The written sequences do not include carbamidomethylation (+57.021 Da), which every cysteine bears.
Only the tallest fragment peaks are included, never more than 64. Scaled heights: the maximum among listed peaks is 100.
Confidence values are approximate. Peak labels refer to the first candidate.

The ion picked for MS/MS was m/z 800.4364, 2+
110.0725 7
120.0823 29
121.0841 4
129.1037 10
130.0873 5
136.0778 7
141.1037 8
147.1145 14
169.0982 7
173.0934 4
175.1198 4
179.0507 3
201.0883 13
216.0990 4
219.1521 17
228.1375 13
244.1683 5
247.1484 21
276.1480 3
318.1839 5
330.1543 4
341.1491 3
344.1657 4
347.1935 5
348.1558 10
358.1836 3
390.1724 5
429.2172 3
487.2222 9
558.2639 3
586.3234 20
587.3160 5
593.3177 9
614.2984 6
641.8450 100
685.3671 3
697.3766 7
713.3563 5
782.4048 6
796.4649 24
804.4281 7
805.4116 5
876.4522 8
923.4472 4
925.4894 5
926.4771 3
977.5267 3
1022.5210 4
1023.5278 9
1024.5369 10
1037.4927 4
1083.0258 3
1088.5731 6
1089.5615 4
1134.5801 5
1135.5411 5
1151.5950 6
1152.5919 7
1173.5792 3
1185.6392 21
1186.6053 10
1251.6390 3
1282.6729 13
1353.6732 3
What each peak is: 147.1145 y1, 586.3234 y5, 796.4649 y7, 1088.5731 y9, 1185.6392 y10, 593.3177 y10++, 1282.6729 y11, 641.8450 y11++, 247.1484 b2, 318.1839 b3, 129.1037 y1-H2O, 130.0873 y1-NH3, 219.1521 a2, 141.1037 internal AP-CO, 169.0982 internal AP, 341.1491 internal PEN, 390.1724 internal PYE, 429.2172 internal APPY, 487.2222 internal PPYE, 120.0823 immonium F, 136.0778 immonium Y, 121.0841 immonium F M+1
Top candidate: VFAPPYEPLPENVK, 0.99
Calculated monoisotopic mass: 1598.8344 Da
Error: +14.9 ppm
Explained intensity: 60%
Protein match: DNA topoisomerase 1 (TOP1, P11387)
Protein's organism: Homo sapiens
Peptide ends: one end was not made by the enzyme

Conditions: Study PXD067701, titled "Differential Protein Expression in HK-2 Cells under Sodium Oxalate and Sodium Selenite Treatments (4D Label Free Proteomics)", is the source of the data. The specimen is from Homo sapiens. Experimental condition: strain: HK-2; material: cells; treatment: sodium oxalate. The sample was digested using trypsin. Acquired on Q Exactive with HCD.